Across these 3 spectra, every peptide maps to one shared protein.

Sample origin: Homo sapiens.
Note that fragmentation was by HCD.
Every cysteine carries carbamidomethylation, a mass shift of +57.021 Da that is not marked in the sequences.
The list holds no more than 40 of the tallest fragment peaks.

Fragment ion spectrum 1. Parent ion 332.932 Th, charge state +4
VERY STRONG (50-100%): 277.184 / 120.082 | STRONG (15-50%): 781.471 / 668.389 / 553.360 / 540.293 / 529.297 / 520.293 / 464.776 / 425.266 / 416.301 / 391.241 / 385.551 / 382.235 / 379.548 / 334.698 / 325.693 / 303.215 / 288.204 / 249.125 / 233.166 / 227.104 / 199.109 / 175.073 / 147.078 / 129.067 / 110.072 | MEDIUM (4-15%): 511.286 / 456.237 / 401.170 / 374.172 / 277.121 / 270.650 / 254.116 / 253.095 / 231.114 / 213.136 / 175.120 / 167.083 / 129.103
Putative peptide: SSPEFLDHIRK
ID confidence: 0.99
What each peak is: 120.082 (F immonium); 277.184 (y4(2+)); 147.078 (a2); 334.698 (y5(2+)); 227.104 (internal-PE); 391.241 (y6(2+)); 553.360 (y4); 668.389 (y5); 416.301 (y3); 520.293 (y8-H2O(2+)); 464.776 (y7(2+)); 199.109 (internal-PE-CO); 385.551 (y9(3+)); 175.073 (b2); 110.072 (H immonium); 382.235 (y6-H2O(2+)); 325.693 (y5-H2O(2+)); 529.297 (y8(2+)); 303.215 (y2); 249.125 (internal-EF-CO); 781.471 (y6); 129.103 (y1-H2O); 254.116 (b3-H2O); 374.172 (internal-PEF); 253.095 (internal-DH); 401.170 (b4); 277.121 (internal-EF)

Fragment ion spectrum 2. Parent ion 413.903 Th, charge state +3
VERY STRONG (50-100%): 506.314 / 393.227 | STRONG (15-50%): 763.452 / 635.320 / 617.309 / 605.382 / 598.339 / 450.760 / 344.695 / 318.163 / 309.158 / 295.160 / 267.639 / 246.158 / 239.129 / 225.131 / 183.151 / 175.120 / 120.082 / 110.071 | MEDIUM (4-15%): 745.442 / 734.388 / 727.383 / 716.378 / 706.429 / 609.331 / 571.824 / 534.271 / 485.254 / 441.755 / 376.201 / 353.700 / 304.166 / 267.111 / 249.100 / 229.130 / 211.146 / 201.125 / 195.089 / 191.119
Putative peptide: PLEHGTVLFAR
ID confidence: 0.99
What each peak is: 393.227 (y3); 506.314 (y4); 605.382 (y5); 175.120 (y1); 763.452 (y7); 120.082 (F immonium); 450.760 (y8(2+)); 309.158 (b6-H2O(2+)); 246.158 (y2); 318.163 (b6(2+)); 239.129 (b4(2+)); 635.320 (b6); 617.309 (b6-H2O); 110.071 (H immonium); 183.151 (a2); 267.639 (b5(2+)); 706.429 (y6); 441.755 (y8-H2O(2+)); 201.125 (internal-TV); 734.388 (b7); 716.378 (b7-H2O); 267.111 (internal-EH); 376.201 (y3-NH3); 534.271 (b5); 745.442 (y7-H2O); 195.089 (internal-HG); 249.100 (internal-EH-H2O); 571.824 (y10(2+)); 211.146 (b2); 229.130 (y2-NH3)

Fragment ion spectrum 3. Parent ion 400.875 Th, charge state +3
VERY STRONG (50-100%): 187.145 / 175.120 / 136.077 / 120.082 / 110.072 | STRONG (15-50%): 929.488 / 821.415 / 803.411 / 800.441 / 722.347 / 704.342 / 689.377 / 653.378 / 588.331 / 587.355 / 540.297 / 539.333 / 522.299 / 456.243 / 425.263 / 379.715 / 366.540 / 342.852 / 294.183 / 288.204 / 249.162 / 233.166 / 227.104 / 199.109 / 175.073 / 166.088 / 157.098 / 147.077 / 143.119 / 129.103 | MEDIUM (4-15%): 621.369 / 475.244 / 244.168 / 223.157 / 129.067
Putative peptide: SSPEFLDHIR
ID confidence: 0.99
What each peak is: 120.082 (F immonium); 110.072 (H immonium); 175.120 (y1); 800.441 (y6); 425.263 (y3); 147.077 (a2); 540.297 (y4); 342.852 (y8(3+)); 653.378 (y5); 288.204 (y2); 929.488 (y7); 175.073 (b2); 456.243 (y7-H2O(2+))

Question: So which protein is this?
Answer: Neuroglobin (NGB, Q9NPG2).

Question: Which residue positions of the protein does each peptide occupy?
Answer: PLEHGTVLFAR (20-30), SSPEFLDHIR (57-66), SSPEFLDHIRK (57-67).

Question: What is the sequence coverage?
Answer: 22 of the 151 residues, or 15%.